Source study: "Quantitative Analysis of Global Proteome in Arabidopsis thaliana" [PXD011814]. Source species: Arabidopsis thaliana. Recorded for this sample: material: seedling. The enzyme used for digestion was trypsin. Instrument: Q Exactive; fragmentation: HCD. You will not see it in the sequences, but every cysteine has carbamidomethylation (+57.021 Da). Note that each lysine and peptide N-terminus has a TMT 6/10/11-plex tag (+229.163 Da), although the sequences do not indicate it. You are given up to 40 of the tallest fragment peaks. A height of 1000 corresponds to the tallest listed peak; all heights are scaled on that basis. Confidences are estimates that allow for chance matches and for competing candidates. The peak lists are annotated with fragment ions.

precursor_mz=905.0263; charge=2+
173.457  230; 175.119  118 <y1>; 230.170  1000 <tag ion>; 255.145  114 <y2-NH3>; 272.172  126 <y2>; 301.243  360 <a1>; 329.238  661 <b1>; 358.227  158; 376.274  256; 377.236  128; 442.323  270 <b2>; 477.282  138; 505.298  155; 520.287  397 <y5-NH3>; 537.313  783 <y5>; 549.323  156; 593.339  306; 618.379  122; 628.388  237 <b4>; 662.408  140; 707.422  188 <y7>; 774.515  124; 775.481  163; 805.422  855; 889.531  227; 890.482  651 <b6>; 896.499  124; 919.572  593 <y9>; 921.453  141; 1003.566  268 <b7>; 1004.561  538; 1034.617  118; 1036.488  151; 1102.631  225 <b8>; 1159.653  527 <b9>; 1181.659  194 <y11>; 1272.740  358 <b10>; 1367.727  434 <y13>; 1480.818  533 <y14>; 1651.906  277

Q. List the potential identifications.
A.
  VLGEFDLVGIPPAPR, near certain, 99%
Another precursor seems to contribute: FATILNDPDLASFR (2+), giving b3 549.323, y5 593.339, b4 662.408, y7 805.422, b6 889.531, b7 1004.561